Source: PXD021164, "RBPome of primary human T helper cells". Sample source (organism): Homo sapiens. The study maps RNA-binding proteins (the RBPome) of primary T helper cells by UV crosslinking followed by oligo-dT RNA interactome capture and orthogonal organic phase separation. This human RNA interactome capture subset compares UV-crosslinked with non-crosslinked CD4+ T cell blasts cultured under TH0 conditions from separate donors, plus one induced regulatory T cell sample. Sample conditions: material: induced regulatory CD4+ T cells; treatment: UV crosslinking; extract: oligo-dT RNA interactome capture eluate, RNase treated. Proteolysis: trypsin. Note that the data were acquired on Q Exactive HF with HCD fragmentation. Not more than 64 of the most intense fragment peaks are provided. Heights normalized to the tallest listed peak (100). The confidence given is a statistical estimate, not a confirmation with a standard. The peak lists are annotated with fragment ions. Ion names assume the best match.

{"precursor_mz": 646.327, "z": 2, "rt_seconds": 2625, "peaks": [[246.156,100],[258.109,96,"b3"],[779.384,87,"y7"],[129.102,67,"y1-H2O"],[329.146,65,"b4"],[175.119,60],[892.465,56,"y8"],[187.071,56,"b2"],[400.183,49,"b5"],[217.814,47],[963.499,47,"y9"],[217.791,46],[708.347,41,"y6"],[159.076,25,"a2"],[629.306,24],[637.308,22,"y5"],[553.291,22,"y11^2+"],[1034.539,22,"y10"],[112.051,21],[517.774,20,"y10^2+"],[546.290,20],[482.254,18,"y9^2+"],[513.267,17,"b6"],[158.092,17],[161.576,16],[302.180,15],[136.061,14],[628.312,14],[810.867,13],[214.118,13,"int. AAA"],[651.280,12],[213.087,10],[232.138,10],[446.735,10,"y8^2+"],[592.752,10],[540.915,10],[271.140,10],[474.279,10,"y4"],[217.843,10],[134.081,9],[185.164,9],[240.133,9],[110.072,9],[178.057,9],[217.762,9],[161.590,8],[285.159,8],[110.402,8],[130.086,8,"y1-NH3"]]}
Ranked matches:
- DAAAALAAM(+31.99)NGRK | 0.90
Modified residues: dioxidation on M9
Calculated mass: 1290.6350 Da
Explained intensity: 57%
Cleavages seen: 8 of 12
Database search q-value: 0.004
Protein's organism: Homo sapiens
Order not shown by the fragments: D1-A2, N10-K13